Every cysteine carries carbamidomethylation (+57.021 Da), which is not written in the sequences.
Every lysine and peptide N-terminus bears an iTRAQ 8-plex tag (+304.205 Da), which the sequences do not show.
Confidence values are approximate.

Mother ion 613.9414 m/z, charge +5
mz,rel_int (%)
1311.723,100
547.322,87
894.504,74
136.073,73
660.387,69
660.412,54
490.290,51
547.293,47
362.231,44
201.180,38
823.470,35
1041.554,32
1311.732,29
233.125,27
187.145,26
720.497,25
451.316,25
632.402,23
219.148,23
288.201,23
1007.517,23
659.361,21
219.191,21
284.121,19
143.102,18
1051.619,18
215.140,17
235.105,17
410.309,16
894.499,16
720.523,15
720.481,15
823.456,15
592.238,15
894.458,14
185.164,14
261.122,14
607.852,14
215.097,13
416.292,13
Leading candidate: GQGIYAFVTLVDSVPYSEDLRK, secure
Molecular formula: C126[13C]14H221N33[15N]2O41
Calculated monoisotopic mass: 3064.6695 Da
Share of listed intensity explained: 55%
Bonds covered: 11 of 21
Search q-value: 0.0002
Neutral mass: 3064.671 Da
Residues whose order the peaks leave open: V8-V14, P15-Y16, S17-D19, L20-R21
Peak identities: 1311.723 [y8+], 547.322 [b3+], 136.073 [imm(Y)], 660.387 [b4+], 490.290 [b2+], 362.231 [b1+], 1041.554 [b7+], 233.125 [int(PY-CO)], 187.145 [int(TL-CO)], 720.497 [y3+], 451.316 [y1+], 632.402 [a4+], 1051.619 [y6+], 215.140 [int(TL)], 235.105 [int(YA)], 894.499 [b6+], 823.456 [b5+], 261.122 [int(PY)]

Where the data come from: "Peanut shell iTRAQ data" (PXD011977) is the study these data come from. Taxon: Arachis hypogaea. Conditions of this sample: run type: fraction series; material: shell; extract: high-pH reversed-phase peptide fraction; itraq channels: mixed treatment conditions. The digest was prepared with trypsin. The mass spectrometer was TripleTOF 5600.